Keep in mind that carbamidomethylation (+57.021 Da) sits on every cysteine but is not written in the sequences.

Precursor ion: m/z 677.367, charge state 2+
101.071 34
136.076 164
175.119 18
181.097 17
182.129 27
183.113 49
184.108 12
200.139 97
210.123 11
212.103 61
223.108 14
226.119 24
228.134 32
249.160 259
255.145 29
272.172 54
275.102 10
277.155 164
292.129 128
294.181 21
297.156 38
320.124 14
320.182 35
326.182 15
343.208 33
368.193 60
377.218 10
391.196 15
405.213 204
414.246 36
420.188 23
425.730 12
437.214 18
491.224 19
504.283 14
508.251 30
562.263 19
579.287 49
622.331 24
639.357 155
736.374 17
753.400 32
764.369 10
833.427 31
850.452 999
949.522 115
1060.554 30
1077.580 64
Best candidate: LYQVPNPQAAPR
Assignment confidence: 0.99
PTMs: none
Formula: C61H96N18O17
Intensity explained: 93%
Bonds covered: 9 of 11
Precursor neutral mass: 1352.719 Da
Residues whose order the peaks leave open: L1-Y2, P7-Q8
Annotation: 101.07 (immonium Q) | 136.08 (immonium Y) | 175.12 (y1) | 184.11 (internal-PN-28) | 200.14 (internal-QV-28) | 212.10 (internal-PN) | 226.12 (internal-PQ) | 228.13 (internal-QV) | 249.16 (a2) | 255.15 (y2-17) | 272.17 (y2) | 277.16 (b2) | 292.13 (internal-YQ) | 297.16 (internal-PQA) | 320.18 (y6^2) | 326.18 (y3-17) | 343.21 (y3) | 368.19 (internal-PQAA) | 377.22 (a3) | 391.20 (internal-YQV) | 405.21 (b3) | 414.25 (y4) | 425.73 (y8^2) | 437.21 (internal-PNPQ) | 504.28 (b4) | 508.25 (internal-PNPQA) | 579.29 (internal-PNPQAA) | 622.33 (y6-17) | 639.36 (y6) | 736.37 (y7-17) | 753.40 (y7) | 833.43 (y8-17) | 850.45 (y8) | 949.52 (y9) | 1060.55 (y10-17) | 1077.58 (y10)

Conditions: Sample conditions: run type: standard. The fragmentation method was HCD. Origin: chemical peptide synthesis.